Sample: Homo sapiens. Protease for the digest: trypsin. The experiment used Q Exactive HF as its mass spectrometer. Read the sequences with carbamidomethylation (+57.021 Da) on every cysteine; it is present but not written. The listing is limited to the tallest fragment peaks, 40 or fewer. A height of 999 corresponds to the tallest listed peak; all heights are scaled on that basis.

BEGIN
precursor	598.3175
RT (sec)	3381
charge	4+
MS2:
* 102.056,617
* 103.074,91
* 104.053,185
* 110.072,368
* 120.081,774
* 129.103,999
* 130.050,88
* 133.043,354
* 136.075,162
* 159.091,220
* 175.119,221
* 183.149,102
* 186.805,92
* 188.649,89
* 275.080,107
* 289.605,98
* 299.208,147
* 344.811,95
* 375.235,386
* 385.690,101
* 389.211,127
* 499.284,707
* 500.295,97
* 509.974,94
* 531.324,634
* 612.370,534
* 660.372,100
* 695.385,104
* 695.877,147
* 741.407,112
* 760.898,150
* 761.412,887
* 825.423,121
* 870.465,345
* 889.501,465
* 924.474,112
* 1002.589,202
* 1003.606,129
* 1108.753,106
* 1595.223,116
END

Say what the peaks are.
{"y1": 175.119, "y3": 375.235, "y5": 531.324, "y6": 660.372, "y7": 761.412, "y8": 889.501, "y9": 1002.589, "y12(2+)": 695.385, "y13(2+)": 760.898, "y14(2+)": 825.423, "b3": 299.208, "b5": 499.284, "b6": 612.370, "b7": 741.407, "b8": 870.465, "CN internal": 275.080, "imm(E)": 102.056, "imm(M)": 104.053, "imm(C(cam))": 133.043}

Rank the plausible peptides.
KAVAEIEEMCNILKTEGVTVR (99%)

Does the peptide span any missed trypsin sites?
Missed after K1 and K14; count 2.